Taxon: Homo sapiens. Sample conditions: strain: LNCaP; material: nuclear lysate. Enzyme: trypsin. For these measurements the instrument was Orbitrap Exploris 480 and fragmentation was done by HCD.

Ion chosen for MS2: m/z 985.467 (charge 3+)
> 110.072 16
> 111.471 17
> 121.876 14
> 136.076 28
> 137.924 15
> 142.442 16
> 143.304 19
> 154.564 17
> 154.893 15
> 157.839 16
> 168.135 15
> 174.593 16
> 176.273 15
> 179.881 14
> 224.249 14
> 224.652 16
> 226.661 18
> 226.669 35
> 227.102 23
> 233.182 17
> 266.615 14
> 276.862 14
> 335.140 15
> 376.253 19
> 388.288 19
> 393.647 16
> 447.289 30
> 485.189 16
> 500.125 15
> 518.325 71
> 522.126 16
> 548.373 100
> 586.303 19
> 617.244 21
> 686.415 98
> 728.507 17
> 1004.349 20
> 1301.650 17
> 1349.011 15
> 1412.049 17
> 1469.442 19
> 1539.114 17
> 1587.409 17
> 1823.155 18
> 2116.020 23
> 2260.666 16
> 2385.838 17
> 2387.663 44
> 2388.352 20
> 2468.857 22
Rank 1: (+304.21)-AAAPAPEEEMDEC(+45.99)EQALAAEPK(+304.21) (90%)
Monoisotopic mass: 2953.4004 Da
Bond coverage: 5 of 21
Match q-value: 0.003
Species: Homo sapiens
Measured neutral mass: 2953.379 Da
Residues the ladder does not order: P4-A5, P6-E20, P21-K22
Annotated peaks:
y2: 548.373
b1: 376.253
b2: 447.289
b3: 518.325
b5: 686.415
internal PEEE: 485.189